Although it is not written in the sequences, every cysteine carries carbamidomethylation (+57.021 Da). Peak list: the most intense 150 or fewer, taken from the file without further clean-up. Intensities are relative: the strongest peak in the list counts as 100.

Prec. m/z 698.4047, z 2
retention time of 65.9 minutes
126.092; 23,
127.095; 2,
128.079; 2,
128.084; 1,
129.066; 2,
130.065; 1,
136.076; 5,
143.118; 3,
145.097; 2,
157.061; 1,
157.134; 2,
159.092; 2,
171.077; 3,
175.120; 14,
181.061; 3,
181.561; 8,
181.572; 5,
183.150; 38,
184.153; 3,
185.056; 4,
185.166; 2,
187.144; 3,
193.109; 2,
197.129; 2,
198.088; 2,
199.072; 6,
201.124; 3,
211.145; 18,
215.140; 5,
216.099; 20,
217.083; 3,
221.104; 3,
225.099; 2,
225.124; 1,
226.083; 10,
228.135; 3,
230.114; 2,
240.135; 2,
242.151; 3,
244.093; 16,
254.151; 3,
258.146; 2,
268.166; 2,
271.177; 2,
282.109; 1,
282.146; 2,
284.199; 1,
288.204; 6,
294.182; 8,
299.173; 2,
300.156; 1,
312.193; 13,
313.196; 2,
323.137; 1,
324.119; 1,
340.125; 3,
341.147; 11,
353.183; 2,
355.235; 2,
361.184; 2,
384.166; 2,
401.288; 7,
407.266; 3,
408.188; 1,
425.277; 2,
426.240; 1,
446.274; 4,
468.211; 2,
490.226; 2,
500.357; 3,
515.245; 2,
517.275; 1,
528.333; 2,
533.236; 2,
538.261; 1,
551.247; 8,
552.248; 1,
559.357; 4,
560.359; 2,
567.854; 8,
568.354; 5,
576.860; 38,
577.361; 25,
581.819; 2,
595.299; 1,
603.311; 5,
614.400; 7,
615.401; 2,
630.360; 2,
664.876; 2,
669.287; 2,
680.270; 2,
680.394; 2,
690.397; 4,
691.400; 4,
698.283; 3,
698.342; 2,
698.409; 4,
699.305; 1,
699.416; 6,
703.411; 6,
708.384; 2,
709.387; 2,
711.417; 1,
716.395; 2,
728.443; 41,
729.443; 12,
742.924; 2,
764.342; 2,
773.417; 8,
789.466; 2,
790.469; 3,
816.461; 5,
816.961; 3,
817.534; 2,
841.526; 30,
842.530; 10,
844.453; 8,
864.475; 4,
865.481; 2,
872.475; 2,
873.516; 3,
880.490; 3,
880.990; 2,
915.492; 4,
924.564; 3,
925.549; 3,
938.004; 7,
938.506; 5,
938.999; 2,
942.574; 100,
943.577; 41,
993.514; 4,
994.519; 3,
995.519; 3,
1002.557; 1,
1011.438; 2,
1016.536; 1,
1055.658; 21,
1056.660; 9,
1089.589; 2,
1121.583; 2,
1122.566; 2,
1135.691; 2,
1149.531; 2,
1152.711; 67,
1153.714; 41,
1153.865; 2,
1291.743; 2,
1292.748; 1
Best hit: NEPITINNVLLR
Reliability: 0.99
Other candidates: n/a
Modifications: none
Theoretical neutral mass: 1394.7882 Da
Backbone bonds with an ion: 10 of 11
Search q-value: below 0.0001
Species: Saccharomyces cerevisiae
Precursor neutral mass: 1394.795 Da
Interpreted peaks:
* 942.574 = y8
* 1152.711 = y10
* 943.577 = y8 iso1
* 1153.714 = y10 iso1
* 728.443 = y6
* 183.150 = internal PI-28
* 576.860 = y10^2
* 841.526 = y7
* 577.361 = y10^2 iso1
* 1055.658 = y9
* 216.099 = a2
* 211.145 = internal PI
* 244.093 = b2
* 175.120 = y1
* 312.193 = internal PIT
* 729.443 = y6 iso1
* 341.147 = b3
* 842.530 = y7 iso1
* 226.083 = b2-18
* 1056.660 = y9 iso1
* 567.854 = y10-18^2
* 294.182 = internal PIT-18
* 614.400 = y5
* 401.288 = y3
* 288.204 = y2
* 568.354 = y10-18^2 iso1
* 215.140 = internal IT
* 995.519 = b9
* 187.144 = internal IT-28
* 500.357 = y4
* 228.135 = internal IN
* 925.549 = y8-17
* 184.153 = internal PI-28 iso1
* 924.564 = y8-18
* 1135.691 = y10-17
* 425.277 = internal PITI
* 197.129 = internal IT-18
* 313.196 = internal PIT iso1
* 615.401 = y5 iso1
* 271.177 = y2-17
* 528.333 = y9^2
* 324.119 = b3-17
* 711.417 = y6-17
* 323.137 = b3-18

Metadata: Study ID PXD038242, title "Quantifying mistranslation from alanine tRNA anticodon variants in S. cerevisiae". Derived from Saccharomyces cerevisiae. The sample: material: cells; medium: medium lacking leucine and uracil. Proteins were subjected to digestion with trypsin. Tandem mass spectra were obtained on Orbitrap Eclipse by means of HCD fragmentation.